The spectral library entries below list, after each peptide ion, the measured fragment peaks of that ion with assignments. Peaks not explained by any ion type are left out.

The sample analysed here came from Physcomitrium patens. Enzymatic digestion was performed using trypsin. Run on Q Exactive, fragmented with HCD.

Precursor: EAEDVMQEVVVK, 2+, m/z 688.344
102.055 41 a1
129.102 17 y1-H2O
130.086 33 y1-NH3
147.112 46 y1
173.092 39 a2
183.076 61 b2-H2O
201.086 36 b2
245.076 49 internal-ED
246.180 38 y2
312.120 24 b3-H2O
344.146 14 internal-EDV
345.249 26 y3
389.148 18 internal-MQE
427.146 71 b4-H2O
444.312 19 y4
488.213 17 internal-VMQE
526.212 24 b5-H2O
701.416 36 y6
832.463 100 y7
931.526 17 y8
1046.545 43 y9
1175.592 19 y10
Assignment confidence: very high

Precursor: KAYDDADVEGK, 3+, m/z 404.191
129.103 100 y1-H2O
130.086 32 y1-NH3
136.076 67 imm. Y
147.113 42 y1
187.107 23 y2-NH3
200.139 17 b2
204.135 62 y2
315.165 53 y3-H2O
333.178 26 y3
432.242 19 y4
478.230 19 b4
547.272 38 y5
593.257 43 b5
Assignment confidence: very high

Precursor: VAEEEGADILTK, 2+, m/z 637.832
102.055 19 imm. E
129.102 26 y1-H2O
143.118 85 a2
147.113 26 y1
171.113 92 b2
173.092 100 internal-AE-CO
197.128 25 internal-LT-H2O
201.087 28 internal-AE
215.140 16 internal-LT
230.148 15 y2-H2O
248.161 22 y2
272.160 46 a3
361.245 16 y3
660.401 15 y6
717.413 59 y7
846.458 35 y8
975.489 25 y9
1104.534 38 y10
1175.587 21 y11
Assignment confidence: very high

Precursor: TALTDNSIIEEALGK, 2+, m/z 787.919
102.055 7 imm. E
129.102 12 y1-H2O
145.097 45 a2
147.113 8 y1
173.092 100 b2
187.144 9 internal-LT-CO
201.124 6 internal-SI
204.134 33 y2
215.139 21 internal-LT
217.082 6 internal-TD
268.164 6 b3-H2O
286.175 20 b3
312.155 8 internal-LTD-H2O
317.219 15 y3
330.165 9 internal-LTD
369.213 6 b4-H2O
387.225 6 b4
388.257 18 y4
418.155 5 internal-TDNS
517.298 13 y5
646.342 21 y6
692.867 8 y13-H2O++
701.873 22 y13++
759.426 41 y7
872.518 13 y8
959.548 13 y9
1073.590 20 y10
1171.586 7 y11-NH3
1188.618 33 y11
1272.619 7 y12-NH3
1289.659 53 y12
1402.738 16 y13
Assignment confidence: very high

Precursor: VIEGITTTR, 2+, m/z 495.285
175.119 7 y1
185.165 99 a2
213.159 32 b2
243.134 8 internal-IE
377.214 6 y3
478.261 18 y4
591.346 6 y5
648.369 38 y6
777.411 100 y7
890.494 8 y8
Assignment confidence: very high